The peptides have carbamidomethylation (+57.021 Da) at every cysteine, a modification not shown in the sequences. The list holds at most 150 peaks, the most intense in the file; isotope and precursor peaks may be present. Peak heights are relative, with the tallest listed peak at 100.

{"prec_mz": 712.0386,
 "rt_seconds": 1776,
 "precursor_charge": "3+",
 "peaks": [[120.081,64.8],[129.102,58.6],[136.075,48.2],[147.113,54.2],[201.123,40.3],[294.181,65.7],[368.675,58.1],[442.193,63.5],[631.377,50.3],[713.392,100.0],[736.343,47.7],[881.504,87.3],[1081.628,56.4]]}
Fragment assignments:
y1 +K 147.113
y7 881.504
y9 +SL 1081.628
b6 736.343
b6(2+) 368.675
b7(2+) +M[Oxidation] 442.193
y1-H2O 129.102
int. SL 201.123
immonium F 120.081
Top candidate: KAM[Oxidation]FQNM[Oxidation]AVSLIEHELIK
Assignment confidence: fairly high
Close rivals: nothing close
Modifications: oxidation on M3 and oxidation on M7
Elemental formula: C94H156N24O28S2
Precursor mass error: -1.1 ppm
Matched intensity: 67%
Backbone bonds with an ion: 5 of 17
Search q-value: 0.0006
Observed mass: 2133.094 Da
Residues whose order the peaks leave open: K1-N6, A8-V9, S10-L11, I12-I17

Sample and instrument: The sample: material: biological traces on historical clothing; extract: SDS-PAGE single band, trypsin digest. The digest was prepared with trypsin. Source instrument: Orbitrap Astral.